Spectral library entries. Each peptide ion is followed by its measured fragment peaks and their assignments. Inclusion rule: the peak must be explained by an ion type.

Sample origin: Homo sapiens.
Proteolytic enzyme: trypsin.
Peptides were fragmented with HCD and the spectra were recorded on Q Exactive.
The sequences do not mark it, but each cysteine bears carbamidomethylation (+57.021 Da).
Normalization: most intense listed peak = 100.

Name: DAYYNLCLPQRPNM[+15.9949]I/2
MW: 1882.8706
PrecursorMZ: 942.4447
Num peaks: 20
101.071 9 imm(Q)
133.043 9 imm(C(cam))
136.076 88 imm(Y)
350.134 19 b3
490.232 8 y4
610.215 7 b5-NH3
646.334 8 y5
740.326 11 b6
807.446 51 y7-CH4SO
871.444 100 y7
920.530 14 y8-CH4SO
933.434 10 parent-H2O^2
984.532 25 y8
1080.559 27 y9-CH4SO
1144.558 39 y9
1193.643 12 y10-CH4SO
1257.643 15 y10
1307.689 14 y11-CH4SO
1371.689 16 y11
1394.646 8 b11
Match confidence: 99%

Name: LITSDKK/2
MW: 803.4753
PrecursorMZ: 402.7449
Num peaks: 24
129.102 27 y1-H2O
130.086 2 y1-NH3
147.113 5 y1
199.180 83 a2
215.139 2 IT internal
227.175 14 b2
244.129 13 DK internal
257.197 4 y2-H2O
275.208 25 y2
286.103 4 TSD-H2O internal
289.661 2 y5^2
304.114 6 TSD internal
313.151 2 SDK-H2O internal
331.162 3 SDK internal
346.202 2 y6^2
390.235 5 y3
393.739 2 parent-H2O^2
417.198 2 ITSD internal
432.208 5 TSDK internal
477.266 9 y4
560.302 7 y5-H2O
578.313 100 y5
673.384 4 y6-H2O
691.397 18 y6
Match confidence: 99%

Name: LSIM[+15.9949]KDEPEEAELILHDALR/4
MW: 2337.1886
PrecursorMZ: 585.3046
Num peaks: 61
102.055 22 imm(E)
110.071 21 imm(H)
173.092 6 EA-CO internal
173.128 58 a2
175.119 18 y1
199.108 10 EP-CO internal
199.181 14 LI-CO internal
201.087 14 EA internal
201.123 44 b2
227.102 14 EP internal
227.175 8 LI internal
243.133 8 EL internal
261.126 6 IM[+15.9949] internal
276.138 13 M[+15.9949]K internal
288.203 13 y2
296.196 7 b3-H2O
306.166 33 y5^2
312.118 5 EEA-H2O internal
314.170 9 AEL internal
330.128 9 EEA internal
348.158 6 SIM[+15.9949] internal
356.145 11 EPE internal
359.239 24 y3
362.708 25 y6^2
373.171 3 KDE internal
419.250 15 y7^2
427.181 6 PEEA internal
443.212 5 EAEL internal
461.242 5 b4
474.266 41 y4
475.792 19 y8^2
502.603 13 y13^3
520.207 6 M[+15.9949]KDE internal
531.309 9 y9-H2O^2
540.312 11 y9^2
556.226 9 PEEAE internal
575.831 15 y10^2
611.325 87 y5
631.347 10 y11-H2O^2
640.355 18 y11^2
669.311 10 PEEAEL internal
675.668 11 y17^3
694.815 5 b12^2
695.868 9 y12-H2O^2
704.364 6 b6
704.873 12 y12^2
713.363 6 y18^3
724.408 100 y6
742.375 11 y19^3
753.399 33 y13^2
769.407 6 b7-CH4SO
817.919 6 y14^2
833.404 15 b7
837.492 58 y7
875.431 16 y15^2
930.972 6 y16-NH3^2
939.481 17 y16^2
950.576 30 y8
1079.615 11 y9
1150.656 13 y10
1279.697 8 y11
Match confidence: 99%

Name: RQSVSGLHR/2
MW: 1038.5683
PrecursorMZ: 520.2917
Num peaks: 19
110.071 88 imm(H)
112.087 8 imm(R-NH3)
157.108 16 y1-H2O
158.092 7 y1-NH3
175.119 67 y1
268.140 3 b2-NH3
295.152 6 y2-NH3
433.235 7 b8^2
511.286 25 parent-H2O^2
511.778 100 parent-NH3^2
569.315 4 y5
700.412 12 a7
711.375 4 b7-NH3
728.404 24 b7
755.415 13 y7
837.468 15 a8
848.440 6 b8-NH3
865.462 36 b8
883.474 24 y8
Match confidence: 99%

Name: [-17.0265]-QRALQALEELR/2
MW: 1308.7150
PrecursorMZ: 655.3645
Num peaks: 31
101.071 7 imm(Q)
102.055 16 imm(E)
112.087 6 imm(R-NH3)
158.092 11 y1-NH3
175.119 50 y1
240.145 6 a2
268.140 27 b2
271.176 11 y2-NH3
288.203 89 y2
313.186 6 ALQ internal
322.151 19 b3-NH3
417.246 21 y3
435.234 10 b4-NH3
546.289 12 y4
580.319 9 b5
634.332 9 b6-NH3
646.358 13 parent-H2O^2
651.357 11 b6
659.370 14 y5
730.408 38 y6
764.439 17 b7
841.442 10 y7-NH3
858.469 21 y7
865.485 8 a8
893.483 35 b8
971.552 11 y8
994.530 25 a9
1022.524 100 b9
1042.587 35 y9
1107.610 9 a10
1135.609 17 b10
Match confidence: 99%

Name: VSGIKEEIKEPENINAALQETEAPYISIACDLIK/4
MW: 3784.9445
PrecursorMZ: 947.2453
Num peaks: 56
101.071 7 imm(Q)
102.055 11 imm(E)
129.102 11 y1-H2O
130.086 5 y1-NH3
136.076 6 imm(Y)
147.113 10 y1
213.087 12 ET-H2O internal
227.102 4 EP internal
231.097 11 ET internal
233.128 23 PY-CO internal
241.082 4 EE-H2O internal
242.150 11 LQ internal
258.109 10 QE internal
259.092 8 EE internal
260.197 5 y2
261.123 30 PY internal
302.134 4 TEA internal
323.134 5 PEN-H2O internal
341.145 16 PEN internal
347.101 4 ACD internal
374.208 10 PYI internal
454.227 6 PENI internal
460.186 5 IACD internal
461.238 6 PYIS internal
470.187 4 EPEN internal
584.644 9 b16^3
608.323 5 b17^3
646.848 28 y11^2
648.338 17 y5
682.366 7 y12^2
719.374 39 y6
731.716 5 b20^3
743.400 6 b7
765.397 5 b21^3
783.922 7 b14^2
832.459 19 y7
840.946 7 b15^2
841.448 8 b15^2 13C
856.478 15 b8
876.462 19 b16^2
903.471 10 b17-NH3^2
911.979 63 b17^2
919.490 61 y8
960.011 6 b18-NH3^2
968.522 36 b18^2
1097.073 15 b20^2
1113.619 9 b10
1138.587 6 b21-H2O^2
1195.642 16 y10
1212.114 5 b22^2
1212.621 11 b22^2 13C
1239.133 5 b23-NH3^2
1247.637 17 b23^2
1292.691 100 y11
1363.728 18 y12
1492.768 6 y13
Match confidence: 99%